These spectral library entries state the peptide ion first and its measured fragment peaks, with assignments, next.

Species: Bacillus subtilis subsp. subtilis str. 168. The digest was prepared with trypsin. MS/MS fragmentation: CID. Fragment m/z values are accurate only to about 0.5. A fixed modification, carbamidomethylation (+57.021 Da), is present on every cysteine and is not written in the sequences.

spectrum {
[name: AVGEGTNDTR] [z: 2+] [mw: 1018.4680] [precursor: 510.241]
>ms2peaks
171.1   128 <b2>
175.2   55 <y1>
187.0   39
201.2   25
215.1   28
232.1   552
251.0   56
276.1   240 <y2>
277.1   26
292.1   31
293.3   36
294.1   28
310.2   98
319.2   31
329.3   42 <a4>
333.2   35
357.2   130 <b4>
364.2   113
377.2   28
388.0   34
391.4   74 <y3>
406.0   27
408.0   38
416.2   163 <y8-H2O++>
419.4   38
423.2   27
425.3   312 <y8++>
431.2   28
435.3   55
450.3   33
452.6   38
458.0   29
459.0   35
465.1   63
466.4   61
474.6   133 <y9++>
475.4   60
479.0   47
480.0   33
483.8   35
487.5   103
492.4   442
493.3   181
497.4   31 <b6-H2O>
501.2   776 <parent-H2O++>
501.8   206
505.4   34 <y4>
606.4   56 <y5>
645.4   27 <y6-H2O>
663.4   516 <y6>
664.4   65 <y6 iso1>
685.4   32
686.4   59
711.9   27
726.4   58 <b8-H2O>
744.4   256 <b8>
792.6   70 <y7>
793.5   26 <y7 iso1>
831.4   67 <y8-H2O>
848.6   57
849.5   1000 <y8>
850.4   49 <y8 iso1>
872.5   26
891.5   39
}
ID confidence: very high